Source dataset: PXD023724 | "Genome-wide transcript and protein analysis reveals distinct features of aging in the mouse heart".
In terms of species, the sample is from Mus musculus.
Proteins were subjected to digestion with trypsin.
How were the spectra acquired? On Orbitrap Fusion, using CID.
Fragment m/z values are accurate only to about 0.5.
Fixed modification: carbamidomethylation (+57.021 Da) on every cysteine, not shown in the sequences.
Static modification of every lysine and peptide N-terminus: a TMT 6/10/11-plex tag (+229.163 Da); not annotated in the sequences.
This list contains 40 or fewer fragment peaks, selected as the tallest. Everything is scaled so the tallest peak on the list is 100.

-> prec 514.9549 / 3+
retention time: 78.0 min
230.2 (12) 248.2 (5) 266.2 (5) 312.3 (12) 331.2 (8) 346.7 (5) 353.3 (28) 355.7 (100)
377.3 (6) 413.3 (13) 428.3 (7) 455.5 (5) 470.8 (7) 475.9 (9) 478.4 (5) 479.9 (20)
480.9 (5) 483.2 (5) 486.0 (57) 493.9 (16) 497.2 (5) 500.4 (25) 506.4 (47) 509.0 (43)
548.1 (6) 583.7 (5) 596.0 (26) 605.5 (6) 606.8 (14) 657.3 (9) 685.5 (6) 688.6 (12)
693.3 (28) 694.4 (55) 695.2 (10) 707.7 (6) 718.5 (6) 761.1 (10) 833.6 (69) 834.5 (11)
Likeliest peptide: FEVIDKPQS and a sodium ion in place of a proton (+21.982 Da), position not fixed by the fragments [90%]
Explained peaks: 331.2 [y3+ +PQS], 688.6 [y4+ +K], 413.3 [y5++ +D(na)], 377.3 [b1+ +F], 506.4 [b2+ +E], 605.5 [b3+ +V], 718.5 [b4+ +I], 428.3 [b5++ +D(na)], 606.8 [b6++ +K], 478.4 [a2+], 509.0 [prec-H2O+++]